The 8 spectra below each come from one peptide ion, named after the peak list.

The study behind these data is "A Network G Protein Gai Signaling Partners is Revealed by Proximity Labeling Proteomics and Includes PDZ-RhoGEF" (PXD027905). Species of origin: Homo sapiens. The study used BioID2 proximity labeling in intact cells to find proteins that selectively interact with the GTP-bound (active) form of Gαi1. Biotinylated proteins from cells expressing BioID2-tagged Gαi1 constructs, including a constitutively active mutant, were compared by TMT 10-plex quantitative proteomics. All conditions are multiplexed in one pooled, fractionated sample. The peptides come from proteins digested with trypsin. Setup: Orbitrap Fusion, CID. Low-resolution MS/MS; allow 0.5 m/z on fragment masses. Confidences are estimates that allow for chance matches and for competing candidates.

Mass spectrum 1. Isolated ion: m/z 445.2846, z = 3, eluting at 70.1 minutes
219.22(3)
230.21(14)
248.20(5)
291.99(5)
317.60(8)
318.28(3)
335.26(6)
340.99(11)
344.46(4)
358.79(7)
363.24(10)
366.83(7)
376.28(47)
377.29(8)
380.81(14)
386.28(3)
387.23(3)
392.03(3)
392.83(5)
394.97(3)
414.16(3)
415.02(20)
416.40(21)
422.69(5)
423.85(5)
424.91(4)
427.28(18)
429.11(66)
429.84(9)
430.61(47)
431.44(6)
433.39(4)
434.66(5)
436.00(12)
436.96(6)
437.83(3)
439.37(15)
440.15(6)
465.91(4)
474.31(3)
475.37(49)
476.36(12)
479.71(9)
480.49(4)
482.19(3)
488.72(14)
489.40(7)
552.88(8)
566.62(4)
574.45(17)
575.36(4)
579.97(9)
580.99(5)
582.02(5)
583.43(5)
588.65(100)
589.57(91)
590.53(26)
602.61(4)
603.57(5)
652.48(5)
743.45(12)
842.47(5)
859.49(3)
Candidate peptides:
1. (+229.16)-RITC(+57.02)VVK(+229.16), probability 95%
Theoretical neutral mass: 1332.8317 Da | Measured neutral mass: 1332.832 Da
Ion assignments:
- 376.28: y(1)
- 377.29: y(1) M+1
- 380.81: b(4)²⁺
- 386.28: b(1)
- 430.61: b(5)²⁺
- 439.37: p-H2O³⁺
- 475.37: y(2)
- 476.36: y(2) M+1
- 479.71: b(6)²⁺
- 574.45: y(3)
- 575.36: y(3) M+1
- 583.43: b(3)-NH3
- 743.45: b(4)-NH3
- 859.49: b(5)

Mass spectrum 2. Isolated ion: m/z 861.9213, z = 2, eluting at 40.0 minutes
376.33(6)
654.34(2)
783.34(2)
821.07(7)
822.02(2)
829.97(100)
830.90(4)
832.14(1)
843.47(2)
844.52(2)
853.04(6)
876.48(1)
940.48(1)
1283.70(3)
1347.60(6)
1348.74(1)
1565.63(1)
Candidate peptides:
1. (+229.16)-GHTEESM(+15.99)TNDK(+229.16), probability 90%
Theoretical neutral mass: 1721.8296 Da | Measured neutral mass: 1721.828 Da
Ion assignments:
- 376.33: y(1)
- 654.34: b(4)
- 783.34: b(5)
- 853.04: p-H2O²⁺
- 940.48: y(6)
- 1347.60: b(10)
- 1348.74: b(10) M+1

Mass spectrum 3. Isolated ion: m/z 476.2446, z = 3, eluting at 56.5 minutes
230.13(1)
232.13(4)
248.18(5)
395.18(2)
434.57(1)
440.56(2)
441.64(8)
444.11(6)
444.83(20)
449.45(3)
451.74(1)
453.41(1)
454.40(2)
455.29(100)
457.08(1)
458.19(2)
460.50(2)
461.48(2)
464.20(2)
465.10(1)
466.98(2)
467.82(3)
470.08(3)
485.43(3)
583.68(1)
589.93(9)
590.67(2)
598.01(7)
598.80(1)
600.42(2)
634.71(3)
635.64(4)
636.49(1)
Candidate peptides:
1. (+229.16)-NTIM(+15.99)FDDIGR, probability 90%
Theoretical neutral mass: 1425.7125 Da | Measured neutral mass: 1425.712 Da
Ion assignments:
- 232.13: y(2)

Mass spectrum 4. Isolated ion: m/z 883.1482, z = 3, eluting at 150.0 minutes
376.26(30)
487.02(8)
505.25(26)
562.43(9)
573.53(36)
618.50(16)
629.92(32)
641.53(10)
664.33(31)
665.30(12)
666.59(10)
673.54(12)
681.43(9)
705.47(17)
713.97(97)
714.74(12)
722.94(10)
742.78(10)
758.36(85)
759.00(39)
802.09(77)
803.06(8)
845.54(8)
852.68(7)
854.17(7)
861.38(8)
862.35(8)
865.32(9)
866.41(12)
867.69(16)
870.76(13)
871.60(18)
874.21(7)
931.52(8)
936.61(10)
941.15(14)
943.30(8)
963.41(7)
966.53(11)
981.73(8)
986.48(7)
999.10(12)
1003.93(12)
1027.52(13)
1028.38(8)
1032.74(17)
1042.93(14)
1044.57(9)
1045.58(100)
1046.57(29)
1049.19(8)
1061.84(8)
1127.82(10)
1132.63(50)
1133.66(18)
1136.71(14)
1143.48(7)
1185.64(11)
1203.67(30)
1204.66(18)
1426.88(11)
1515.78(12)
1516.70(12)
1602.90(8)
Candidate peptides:
1. (+229.16)-GADSVIMELLSVASPDGASLEK(+229.16), probability 90%
Theoretical neutral mass: 2646.4192 Da | Measured neutral mass: 2646.423 Da
Ion assignments:
- 376.26: y(1)
- 505.25: y(2)
- 573.53: b(9)²⁺
- 618.50: y(3)
- 629.92: b(10)²⁺
- 664.33: b(11)-H2O²⁺
- 673.54: b(11)²⁺
- 705.47: y(4)
- 713.97: b(12)-H2O²⁺
- 722.94: b(12)²⁺
- 758.36: b(13)²⁺
- 802.09: b(14)²⁺
- 931.52: y(7)-NH3
- 936.61: b(17)²⁺
- 1027.52: y(8)-H2O
- 1028.38: y(8)-H2O M+1
- 1044.57: y(18)²⁺
- 1045.58: y(8)
- 1046.57: y(8) M+1
- 1127.82: b(21)-H2O²⁺
- 1132.63: y(9)
- 1133.66: y(9) M+1
- 1136.71: b(21)²⁺ or y(20)-H2O²⁺
- 1185.64: y(10)-H2O
- 1203.67: y(10)
- 1204.66: y(10) M+1
- 1515.78: b(13)
- 1516.70: b(13) M+1
- 1602.90: b(14)

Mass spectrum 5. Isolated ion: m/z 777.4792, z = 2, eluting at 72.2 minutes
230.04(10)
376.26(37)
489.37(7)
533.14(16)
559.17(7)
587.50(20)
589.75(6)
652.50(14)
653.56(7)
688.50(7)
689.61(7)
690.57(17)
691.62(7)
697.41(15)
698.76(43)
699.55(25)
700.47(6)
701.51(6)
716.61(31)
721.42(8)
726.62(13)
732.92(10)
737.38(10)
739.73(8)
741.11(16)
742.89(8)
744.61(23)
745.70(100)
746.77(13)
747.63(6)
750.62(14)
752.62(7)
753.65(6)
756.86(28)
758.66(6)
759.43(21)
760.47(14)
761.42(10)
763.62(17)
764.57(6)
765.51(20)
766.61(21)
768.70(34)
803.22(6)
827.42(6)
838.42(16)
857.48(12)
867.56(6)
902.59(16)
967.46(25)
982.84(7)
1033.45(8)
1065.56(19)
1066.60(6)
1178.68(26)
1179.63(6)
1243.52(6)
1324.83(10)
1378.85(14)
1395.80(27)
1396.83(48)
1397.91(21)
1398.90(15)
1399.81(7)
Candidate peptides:
1. (+229.16)-K(+229.16)EGEYIK(+229.16), probability 85%
2. another sequence or form, probability 15%
Theoretical neutral mass: 1552.9433 Da | Measured neutral mass: 1552.944 Da
Ion assignments:
- 376.26: y(1)
- 489.37: y(2)
- 587.50: b(1)
- 652.50: y(3)
- 653.56: y(3) M+1
- 688.50: a(2)
- 716.61: b(2)
- 745.70: a(3)
- 768.70: p-H2O²⁺
- 838.42: y(5)
- 902.59: b(4)
- 967.46: y(6)
- 1065.56: b(5)
- 1066.60: b(5) M+1
- 1178.68: b(6)
- 1179.63: b(6) M+1

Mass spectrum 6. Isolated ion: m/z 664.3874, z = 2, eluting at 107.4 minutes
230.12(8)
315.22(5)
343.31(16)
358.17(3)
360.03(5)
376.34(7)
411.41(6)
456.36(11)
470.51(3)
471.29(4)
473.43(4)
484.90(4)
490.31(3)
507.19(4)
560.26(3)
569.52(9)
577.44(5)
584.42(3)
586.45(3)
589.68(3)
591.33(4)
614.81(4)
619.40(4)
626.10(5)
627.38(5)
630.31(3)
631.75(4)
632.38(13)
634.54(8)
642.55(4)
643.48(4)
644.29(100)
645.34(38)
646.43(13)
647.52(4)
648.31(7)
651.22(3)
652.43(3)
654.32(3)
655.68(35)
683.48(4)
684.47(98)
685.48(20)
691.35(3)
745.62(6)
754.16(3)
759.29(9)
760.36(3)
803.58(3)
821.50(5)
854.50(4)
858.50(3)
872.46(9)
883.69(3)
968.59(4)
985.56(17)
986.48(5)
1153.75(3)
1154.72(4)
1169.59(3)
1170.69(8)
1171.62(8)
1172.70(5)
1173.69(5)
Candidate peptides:
1. (+229.16)-ILLDHFANR, probability 85%
2. (+229.16)-LLLDHFANR, probability 15%
Theoretical neutral mass: 1326.7611 Da | Measured neutral mass: 1326.760 Da
Ion assignments (best match):
- 315.22: a(1)
- 343.31: b(1)
- 456.36: b(2)
- 490.31: y(4)-NH3
- 507.19: y(4)
- 569.52: b(3)
- 627.38: y(5)-NH3
- 644.29: y(5)
- 645.34: y(5) M+1
- 655.68: p-H2O²⁺
- 684.47: b(4)
- 685.48: b(4) M+1
- 759.29: y(6)
- 760.36: y(6) M+1
- 803.58: b(5)-H2O
- 821.50: b(5)
- 854.50: y(7)-H2O
- 872.46: y(7)
- 968.59: b(6)
- 985.56: y(8)
- 986.48: y(8) M+1
- 1153.75: b(8)

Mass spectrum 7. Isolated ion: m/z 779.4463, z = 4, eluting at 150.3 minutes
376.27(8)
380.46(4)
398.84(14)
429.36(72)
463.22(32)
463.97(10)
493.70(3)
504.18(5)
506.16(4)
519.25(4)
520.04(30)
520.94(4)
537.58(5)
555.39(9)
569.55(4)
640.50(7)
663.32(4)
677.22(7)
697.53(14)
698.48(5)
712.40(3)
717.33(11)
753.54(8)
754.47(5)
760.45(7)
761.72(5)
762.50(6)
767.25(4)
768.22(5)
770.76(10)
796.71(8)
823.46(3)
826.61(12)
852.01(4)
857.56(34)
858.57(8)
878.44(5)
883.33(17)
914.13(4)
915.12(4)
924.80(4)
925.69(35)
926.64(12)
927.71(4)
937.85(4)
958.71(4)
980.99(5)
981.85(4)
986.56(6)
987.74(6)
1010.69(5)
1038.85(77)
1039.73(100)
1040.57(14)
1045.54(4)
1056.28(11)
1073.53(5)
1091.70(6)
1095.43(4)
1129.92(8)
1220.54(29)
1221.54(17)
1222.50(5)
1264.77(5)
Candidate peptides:
1. (+229.16)-LLLAGVEIPEPVFFC(+57.02)TIEPPSLSK(+229.16), probability 99%
Theoretical neutral mass: 3113.7492 Da | Measured neutral mass: 3113.756 Da
Ion assignments:
- 376.27: y(1)
- 398.84: b(6)²⁺
- 429.36: y(6)²⁺
- 463.22: y(2)
- 520.04: b(8)²⁺
- 569.55: b(3)
- 640.50: b(4)
- 663.32: y(4)
- 697.53: b(5)
- 698.48: b(5) M+1
- 760.45: y(5)
- 796.71: b(6)
- 857.56: y(6)
- 858.57: y(6) M+1
- 925.69: b(7)
- 926.64: b(7) M+1
- 986.56: y(7)
- 1038.85: b(8) or y(16)²⁺
- 1056.28: b(17)-H2O²⁺
- 1264.77: b(10)

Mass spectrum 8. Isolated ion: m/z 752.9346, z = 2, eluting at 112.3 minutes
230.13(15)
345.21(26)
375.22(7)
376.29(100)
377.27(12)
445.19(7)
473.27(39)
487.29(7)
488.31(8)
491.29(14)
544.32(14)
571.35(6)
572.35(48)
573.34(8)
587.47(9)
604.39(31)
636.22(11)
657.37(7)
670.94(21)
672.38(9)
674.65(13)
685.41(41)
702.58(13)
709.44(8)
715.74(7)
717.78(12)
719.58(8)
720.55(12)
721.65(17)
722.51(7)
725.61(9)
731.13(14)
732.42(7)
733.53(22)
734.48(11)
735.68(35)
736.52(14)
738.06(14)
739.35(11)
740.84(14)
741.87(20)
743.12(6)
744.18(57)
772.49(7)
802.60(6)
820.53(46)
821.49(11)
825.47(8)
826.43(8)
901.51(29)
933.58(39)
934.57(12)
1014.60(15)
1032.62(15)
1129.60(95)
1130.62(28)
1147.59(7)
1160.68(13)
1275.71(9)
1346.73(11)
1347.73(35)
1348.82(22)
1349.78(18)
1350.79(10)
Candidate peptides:
1. (+229.16)-DQVISELDK(+229.16), probability 99%
Theoretical neutral mass: 1503.8550 Da | Measured neutral mass: 1503.855 Da
Ion assignments:
- 345.21: b(1)
- 376.29: y(1)
- 377.27: y(1) M+1
- 445.19: a(2)
- 473.27: b(2)
- 491.29: y(2)
- 544.32: a(3)
- 572.35: b(3)
- 573.34: b(3) M+1
- 604.39: y(3)
- 657.37: a(4)
- 685.41: b(4)
- 733.53: y(4)
- 734.48: y(4) M+1
- 744.18: p-H2O²⁺
- 772.49: b(5)
- 802.60: y(5)-H2O
- 820.53: y(5)
- 821.49: y(5) M+1
- 901.51: b(6)
- 933.58: y(6)
- 934.57: y(6) M+1
- 1014.60: b(7)
- 1032.62: y(7)
- 1129.60: b(8)
- 1130.62: b(8) M+1
- 1160.68: y(8)